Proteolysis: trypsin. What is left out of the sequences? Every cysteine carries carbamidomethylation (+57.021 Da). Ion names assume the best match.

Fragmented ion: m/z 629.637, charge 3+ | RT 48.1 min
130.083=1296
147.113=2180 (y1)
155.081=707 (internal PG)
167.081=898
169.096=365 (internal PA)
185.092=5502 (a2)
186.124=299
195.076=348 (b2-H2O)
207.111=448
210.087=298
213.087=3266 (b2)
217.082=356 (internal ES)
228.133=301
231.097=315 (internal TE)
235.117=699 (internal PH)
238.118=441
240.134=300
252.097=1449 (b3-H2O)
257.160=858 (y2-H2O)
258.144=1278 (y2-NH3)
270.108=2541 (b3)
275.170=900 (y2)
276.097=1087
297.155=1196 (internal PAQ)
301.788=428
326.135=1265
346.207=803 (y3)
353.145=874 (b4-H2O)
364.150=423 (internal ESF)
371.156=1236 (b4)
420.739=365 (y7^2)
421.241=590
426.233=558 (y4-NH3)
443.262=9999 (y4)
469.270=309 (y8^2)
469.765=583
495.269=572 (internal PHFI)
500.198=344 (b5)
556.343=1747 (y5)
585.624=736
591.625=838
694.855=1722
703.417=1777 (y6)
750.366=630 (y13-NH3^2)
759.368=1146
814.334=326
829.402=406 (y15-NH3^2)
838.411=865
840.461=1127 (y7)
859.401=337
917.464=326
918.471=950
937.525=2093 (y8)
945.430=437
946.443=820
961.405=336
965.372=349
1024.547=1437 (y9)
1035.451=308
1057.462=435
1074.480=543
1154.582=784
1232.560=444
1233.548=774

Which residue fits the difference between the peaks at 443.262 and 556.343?
The difference is 113.081, which corresponds to leucine or isoleucine (L/I), residue mass 113.084.

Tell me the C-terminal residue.
K (lysine).

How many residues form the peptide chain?
17 amino acid residues.

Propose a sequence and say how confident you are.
{"DPGTESFESPHFIPAQK": "99%"}

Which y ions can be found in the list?
y1, y2, y3, y4, y5, y6, y7, y8 and y9.

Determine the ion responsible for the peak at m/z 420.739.
The peak at m/z 420.739 belongs to y7^2, i.e. the last 7 residues (HFIPAQK), charge 2+.